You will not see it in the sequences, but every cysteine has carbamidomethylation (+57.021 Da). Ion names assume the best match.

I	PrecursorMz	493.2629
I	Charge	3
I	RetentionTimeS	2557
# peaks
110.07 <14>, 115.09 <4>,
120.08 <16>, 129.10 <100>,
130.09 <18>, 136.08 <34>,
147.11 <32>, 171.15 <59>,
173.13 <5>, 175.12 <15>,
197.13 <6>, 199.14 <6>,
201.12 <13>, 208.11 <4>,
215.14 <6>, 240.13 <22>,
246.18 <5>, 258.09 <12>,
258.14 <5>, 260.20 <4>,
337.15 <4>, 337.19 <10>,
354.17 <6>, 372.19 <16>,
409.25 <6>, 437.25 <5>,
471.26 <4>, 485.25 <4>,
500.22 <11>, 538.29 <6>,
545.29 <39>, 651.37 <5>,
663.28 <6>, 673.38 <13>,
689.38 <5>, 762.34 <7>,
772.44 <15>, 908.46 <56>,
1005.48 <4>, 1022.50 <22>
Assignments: y1-H2O at 129.10, a2 at 171.15, y7 at 908.46, immonium Y at 136.08, y1 at 147.11, y8 at 1022.50, int. EK-H2O at 240.13, y1-NH3 at 130.09, int. EKN at 372.19, int. PC at 258.09, int. PCLE at 500.22, y3 at 409.25, b2 at 199.14, int. PCLEY at 663.28, y4 at 538.29, y5 at 651.37, int. EK at 258.14, y2 at 246.18, int. VEKN at 471.26
What it could be: {"VVEKNPCLEYVK": "confident, 99%"}
Chemical formula: C66H108N16O20S | Bonds covered: 8 of 11 | From protein: tyrosine--tRNA ligase (LOC101247470, A0A3Q7EUN1) | Position in protein: 299-310

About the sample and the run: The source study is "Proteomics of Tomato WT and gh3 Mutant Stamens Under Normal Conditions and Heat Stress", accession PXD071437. Derived from Solanum lycopersicum. Recorded for this sample: strain: Micro-Tom; material: stamens from 10 mm floral buds. Enzymatic digestion was performed using trypsin. Acquisition instrument: Q Exactive.